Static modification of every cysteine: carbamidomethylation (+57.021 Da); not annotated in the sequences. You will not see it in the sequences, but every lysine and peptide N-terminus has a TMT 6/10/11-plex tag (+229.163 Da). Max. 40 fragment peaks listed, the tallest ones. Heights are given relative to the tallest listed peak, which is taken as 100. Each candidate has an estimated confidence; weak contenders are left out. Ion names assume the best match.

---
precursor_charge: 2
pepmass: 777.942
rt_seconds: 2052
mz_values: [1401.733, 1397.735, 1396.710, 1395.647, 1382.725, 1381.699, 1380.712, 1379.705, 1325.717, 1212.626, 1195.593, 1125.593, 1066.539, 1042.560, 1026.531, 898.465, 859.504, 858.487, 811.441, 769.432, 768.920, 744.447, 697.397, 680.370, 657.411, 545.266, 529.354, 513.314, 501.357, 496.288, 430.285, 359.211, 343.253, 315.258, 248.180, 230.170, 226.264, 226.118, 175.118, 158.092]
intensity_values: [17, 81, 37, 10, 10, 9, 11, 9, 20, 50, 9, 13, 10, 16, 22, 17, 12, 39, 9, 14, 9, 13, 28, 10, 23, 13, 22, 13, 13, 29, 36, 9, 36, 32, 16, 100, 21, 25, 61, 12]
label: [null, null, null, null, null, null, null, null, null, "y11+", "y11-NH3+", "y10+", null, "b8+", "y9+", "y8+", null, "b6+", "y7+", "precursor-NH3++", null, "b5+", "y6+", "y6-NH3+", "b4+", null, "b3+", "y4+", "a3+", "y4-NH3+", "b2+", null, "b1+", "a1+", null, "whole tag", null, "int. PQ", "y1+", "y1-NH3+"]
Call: LSVQSNPSPQLR 0.99
Elemental formula: C64[13C]4H116N19[15N]O21 | Calculated monoisotopic mass: 1553.8728 Da | Share of listed intensity explained: 69% | Cleavages seen: 8 of 11 | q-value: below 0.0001

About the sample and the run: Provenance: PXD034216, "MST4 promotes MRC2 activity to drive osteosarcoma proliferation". Species sampled: Homo sapiens. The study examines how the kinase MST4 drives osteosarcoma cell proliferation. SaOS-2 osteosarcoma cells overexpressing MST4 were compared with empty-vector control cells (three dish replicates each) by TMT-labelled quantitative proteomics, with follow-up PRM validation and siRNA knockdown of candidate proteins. Conditions of this sample: strain: SaOS-2; material: osteosarcoma cells; tmt mix: MST4 overexpression and empty vector control, three replicates each. For digestion, trypsin was used. How were the spectra acquired? On Orbitrap Fusion, using HCD.